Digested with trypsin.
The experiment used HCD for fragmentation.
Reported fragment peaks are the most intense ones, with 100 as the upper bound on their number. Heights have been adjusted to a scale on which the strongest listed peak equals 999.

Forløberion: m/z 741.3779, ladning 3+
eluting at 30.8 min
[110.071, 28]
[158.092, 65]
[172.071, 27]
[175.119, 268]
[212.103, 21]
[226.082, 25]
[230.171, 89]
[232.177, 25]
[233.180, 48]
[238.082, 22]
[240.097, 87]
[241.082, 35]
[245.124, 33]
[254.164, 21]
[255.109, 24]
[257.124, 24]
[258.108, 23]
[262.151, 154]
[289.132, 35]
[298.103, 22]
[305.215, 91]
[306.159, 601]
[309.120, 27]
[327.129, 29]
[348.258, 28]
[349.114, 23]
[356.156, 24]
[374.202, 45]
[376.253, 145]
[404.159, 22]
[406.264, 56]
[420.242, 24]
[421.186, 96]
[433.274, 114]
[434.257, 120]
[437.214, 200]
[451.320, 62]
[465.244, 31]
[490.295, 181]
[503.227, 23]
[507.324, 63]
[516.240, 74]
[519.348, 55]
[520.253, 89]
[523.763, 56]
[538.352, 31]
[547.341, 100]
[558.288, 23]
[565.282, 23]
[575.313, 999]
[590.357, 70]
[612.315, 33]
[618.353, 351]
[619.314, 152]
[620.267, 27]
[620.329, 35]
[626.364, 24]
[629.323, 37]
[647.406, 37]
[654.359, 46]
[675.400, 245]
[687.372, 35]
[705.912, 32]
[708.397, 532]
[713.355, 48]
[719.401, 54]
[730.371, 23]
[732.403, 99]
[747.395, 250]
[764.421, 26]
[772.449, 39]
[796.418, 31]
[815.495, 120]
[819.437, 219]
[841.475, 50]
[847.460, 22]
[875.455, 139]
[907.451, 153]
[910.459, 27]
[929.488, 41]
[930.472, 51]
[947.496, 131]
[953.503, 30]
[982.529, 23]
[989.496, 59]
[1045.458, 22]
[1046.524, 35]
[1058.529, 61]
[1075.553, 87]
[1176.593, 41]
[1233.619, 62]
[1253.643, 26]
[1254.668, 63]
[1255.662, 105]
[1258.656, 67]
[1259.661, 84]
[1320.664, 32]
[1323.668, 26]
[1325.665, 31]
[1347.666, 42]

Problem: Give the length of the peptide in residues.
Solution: 18 residues in total.

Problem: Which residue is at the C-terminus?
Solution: Arginine, written R.

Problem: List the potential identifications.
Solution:
1. [TMTpro]-AGGQEQNGTQQSIVVDMR, 99%

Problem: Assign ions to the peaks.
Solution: 175.119 [y1], 306.159 [y2], 421.186 [y3], 520.253 [y4], 619.314 [y5], 732.403 [y6], 819.437 [y7], 947.496 [y8], 1075.553 [y9], 1176.593 [y10], 1233.619 [y11], 1347.666 [y12], 376.253 [b1], 433.274 [b2], 490.295 [b3], 618.353 [b4], 747.395 [b5], 875.455 [b6], 989.496 [b7], 1046.524 [b8], 158.092 [y1-NH3], 289.132 [y2-NH3], 404.159 [y3-NH3], 503.227 [y4-NH3], 929.488 [y8-H2O], 930.472 [y8-NH3], 465.244 [y8-H2O^2], 1058.529 [y9-NH3], 730.371 [b5-NH3], 348.258 [a1], 590.357 [a4], 719.401 [a5], 847.460 [a6], 172.071 [NG internal], 240.097 [QE-H2O internal], 257.124 [QQ internal], 258.108 [QE internal], 305.215 [tag ion]

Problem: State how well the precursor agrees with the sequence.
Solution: Theoretical m/z = 741.3767, thus error = +1.7 ppm.

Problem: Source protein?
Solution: DNA repair endonuclease XPF (ERCC4, Q92889), residues 672 to 689.